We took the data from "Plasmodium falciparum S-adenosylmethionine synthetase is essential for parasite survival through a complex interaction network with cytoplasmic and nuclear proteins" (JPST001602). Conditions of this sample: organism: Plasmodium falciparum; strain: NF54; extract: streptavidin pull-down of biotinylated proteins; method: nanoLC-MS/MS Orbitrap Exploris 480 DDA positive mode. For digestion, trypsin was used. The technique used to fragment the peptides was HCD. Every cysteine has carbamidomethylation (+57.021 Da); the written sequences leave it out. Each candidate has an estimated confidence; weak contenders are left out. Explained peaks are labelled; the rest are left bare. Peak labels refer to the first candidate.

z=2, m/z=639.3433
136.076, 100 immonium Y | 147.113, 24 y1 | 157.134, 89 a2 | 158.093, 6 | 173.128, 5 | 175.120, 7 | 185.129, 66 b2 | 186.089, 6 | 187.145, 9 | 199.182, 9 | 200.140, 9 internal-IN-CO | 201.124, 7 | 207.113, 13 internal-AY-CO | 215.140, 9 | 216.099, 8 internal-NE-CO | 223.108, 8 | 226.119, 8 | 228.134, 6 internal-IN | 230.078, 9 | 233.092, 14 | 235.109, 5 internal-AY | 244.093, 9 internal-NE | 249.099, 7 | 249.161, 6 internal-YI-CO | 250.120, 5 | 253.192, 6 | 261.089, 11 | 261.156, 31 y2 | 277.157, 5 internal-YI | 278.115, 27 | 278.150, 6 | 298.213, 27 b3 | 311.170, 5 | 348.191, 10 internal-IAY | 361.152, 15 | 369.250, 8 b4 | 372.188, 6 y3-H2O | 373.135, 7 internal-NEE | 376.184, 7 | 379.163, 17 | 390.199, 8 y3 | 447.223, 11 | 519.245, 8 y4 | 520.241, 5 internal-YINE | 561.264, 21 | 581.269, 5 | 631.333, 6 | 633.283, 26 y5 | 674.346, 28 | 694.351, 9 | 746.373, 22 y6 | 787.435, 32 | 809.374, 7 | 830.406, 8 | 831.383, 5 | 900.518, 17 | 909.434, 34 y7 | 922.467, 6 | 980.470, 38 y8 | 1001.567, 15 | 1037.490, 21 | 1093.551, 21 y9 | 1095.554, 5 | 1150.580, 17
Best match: AIIAYINEENK
Confidence in the match: 0.99
Modified residues: none
Theoretical neutral mass: 1276.6663 Da
Error: +4.5 ppm
Share of listed intensity explained: 59%
Bonds covered: 9 of 10
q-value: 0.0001
Measured neutral mass: 1276.672 Da
Order not fixed by the main ion series: A1-I2